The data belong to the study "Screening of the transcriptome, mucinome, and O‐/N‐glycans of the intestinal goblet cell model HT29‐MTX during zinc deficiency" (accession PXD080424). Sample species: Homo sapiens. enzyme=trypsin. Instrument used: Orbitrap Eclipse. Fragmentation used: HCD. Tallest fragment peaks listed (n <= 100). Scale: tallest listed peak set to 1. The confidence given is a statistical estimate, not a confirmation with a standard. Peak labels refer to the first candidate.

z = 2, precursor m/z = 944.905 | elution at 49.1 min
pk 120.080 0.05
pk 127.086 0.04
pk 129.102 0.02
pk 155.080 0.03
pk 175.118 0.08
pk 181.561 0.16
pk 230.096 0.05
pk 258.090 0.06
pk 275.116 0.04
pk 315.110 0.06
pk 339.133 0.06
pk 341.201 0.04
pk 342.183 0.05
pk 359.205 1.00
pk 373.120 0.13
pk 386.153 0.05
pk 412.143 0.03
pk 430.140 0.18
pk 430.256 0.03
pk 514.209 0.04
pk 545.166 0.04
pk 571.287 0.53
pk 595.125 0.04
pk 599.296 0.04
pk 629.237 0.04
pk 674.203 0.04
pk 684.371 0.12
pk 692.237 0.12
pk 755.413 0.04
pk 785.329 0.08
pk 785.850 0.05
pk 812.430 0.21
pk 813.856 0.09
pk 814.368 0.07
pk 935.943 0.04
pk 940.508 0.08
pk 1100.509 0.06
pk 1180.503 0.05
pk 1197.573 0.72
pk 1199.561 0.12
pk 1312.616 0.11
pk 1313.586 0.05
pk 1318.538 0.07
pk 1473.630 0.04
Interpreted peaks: y1 +R (175.118); y3 +PS (359.205); y5 +PD (571.287); y6 +L (684.371); y7 +A (755.413); y8 +G (812.430); y10 +C(+57.02)Q (1100.509); y11 +P (1197.573); y11^2 (599.296); y12 +D (1312.616); y14^2 +PC(+57.02) (785.329); y15^2 +G (813.856); b6 (692.237); b12 (1318.538); y3-NH3 (342.183); PC(+57.02)-CO internal (230.096); PC(+57.02) internal (258.090); PC(+57.02)D internal (373.120); PC(+57.02)Q internal (386.153); DGPC(+57.02) internal (430.140); PC(+57.02)QGA internal (514.209); imm. F (120.080)
Putative peptide: FDGPC(+57.02)DPC(+57.02)QGALPDPSR
Confidence: 0.99
Not ruled out: -
PTMs: carbamidomethylation on C5 and carbamidomethylation on C8; Elemental formula: C78H117N23O28S2; Theoretical neutral mass: 1887.7880 Da; Matched intensity: 77%; Bonds covered: 11 of 16; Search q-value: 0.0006; Species: Homo sapiens; Measured neutral mass: 1887.795 Da; Order not fixed by the main ion series: F1-D2, P4-C5, C8-Q9, P13-D14, P15-S16